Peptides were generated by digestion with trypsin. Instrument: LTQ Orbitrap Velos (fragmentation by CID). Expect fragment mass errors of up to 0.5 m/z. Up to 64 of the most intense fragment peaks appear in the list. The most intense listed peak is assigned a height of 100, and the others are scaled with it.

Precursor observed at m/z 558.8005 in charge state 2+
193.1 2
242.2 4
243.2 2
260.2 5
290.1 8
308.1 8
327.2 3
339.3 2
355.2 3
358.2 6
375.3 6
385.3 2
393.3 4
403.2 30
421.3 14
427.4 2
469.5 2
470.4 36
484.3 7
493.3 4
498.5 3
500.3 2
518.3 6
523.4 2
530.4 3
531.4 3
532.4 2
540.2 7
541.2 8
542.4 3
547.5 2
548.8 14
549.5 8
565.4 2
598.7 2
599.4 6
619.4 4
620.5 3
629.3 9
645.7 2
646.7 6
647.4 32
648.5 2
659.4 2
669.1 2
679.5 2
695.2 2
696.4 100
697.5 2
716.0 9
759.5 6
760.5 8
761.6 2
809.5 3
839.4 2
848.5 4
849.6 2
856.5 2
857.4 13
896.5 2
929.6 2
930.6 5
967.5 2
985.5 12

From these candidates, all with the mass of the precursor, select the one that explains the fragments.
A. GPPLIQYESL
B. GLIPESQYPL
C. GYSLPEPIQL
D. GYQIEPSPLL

Chosen: C (GYSLPEPIQL). b and y ions with a match: 1 for A, 1 for B, 12 for C and 2 for D.

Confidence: 99%
Peak identities:
242.2: y2-H2O
260.2: y2
290.1: b3-H2O
308.1: b3
355.2: y3-H2O
393.3: a4
403.2: b4-H2O
421.3: b4
470.4: y4
500.3: b5-H2O
518.3: b5
599.4: y5
619.4: a6
629.3: b6-H2O
647.4: b6
648.5: b6 M+1
696.4: y6
697.5: y6 M+1
809.5: y7
839.4: b8-H2O
857.4: b8
967.5: b9-H2O
985.5: b9